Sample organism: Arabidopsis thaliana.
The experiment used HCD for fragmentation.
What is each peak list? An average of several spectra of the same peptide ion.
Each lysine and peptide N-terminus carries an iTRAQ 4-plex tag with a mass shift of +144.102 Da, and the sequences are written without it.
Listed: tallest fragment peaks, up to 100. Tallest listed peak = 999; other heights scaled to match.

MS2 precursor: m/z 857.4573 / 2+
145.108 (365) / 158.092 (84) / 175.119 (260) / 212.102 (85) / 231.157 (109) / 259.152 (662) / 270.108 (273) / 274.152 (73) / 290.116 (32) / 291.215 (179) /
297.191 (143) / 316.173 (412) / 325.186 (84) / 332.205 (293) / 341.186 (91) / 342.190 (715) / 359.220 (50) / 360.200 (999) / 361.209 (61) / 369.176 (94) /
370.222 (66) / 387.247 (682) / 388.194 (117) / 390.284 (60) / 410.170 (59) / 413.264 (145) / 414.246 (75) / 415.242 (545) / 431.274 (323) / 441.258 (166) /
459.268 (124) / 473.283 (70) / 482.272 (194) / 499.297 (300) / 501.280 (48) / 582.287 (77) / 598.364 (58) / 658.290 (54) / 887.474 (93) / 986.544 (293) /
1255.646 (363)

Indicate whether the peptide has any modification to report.
No modification to report.

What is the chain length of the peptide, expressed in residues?
Residues: 16.

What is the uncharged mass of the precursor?
By the relation M = (m/z − 1.00728) × 2, M is 1712.900 Da.

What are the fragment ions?
175.119 -> y1 +R, 499.297 -> y5, 598.364 -> y6 +V, 887.474 -> y9 +SAM, 986.544 -> y10 +V, 1255.646 -> y13 +PGD, 259.152 -> b1 +N, 360.200 -> b2 +T, 459.268 -> b3 +V, 158.092 -> y1-NH3, 482.272 -> y5-NH3, 342.190 -> b2-H2O, 441.258 -> b3-H2O, 231.157 -> a1, 332.205 -> a2, 431.274 -> a3, 212.102 -> PGG internal, 270.108 -> PGD internal, 290.116 -> SAM internal, 325.186 -> PGGI internal, 369.176 -> VPGD internal, 145.108 -> cleaved tag, 361.209 -> b2 isotope

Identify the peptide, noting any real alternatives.
NTVPGDVSAMVPGGIR
Probability correct: 99%
Could also be: n/a

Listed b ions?
b1, b2 and b3.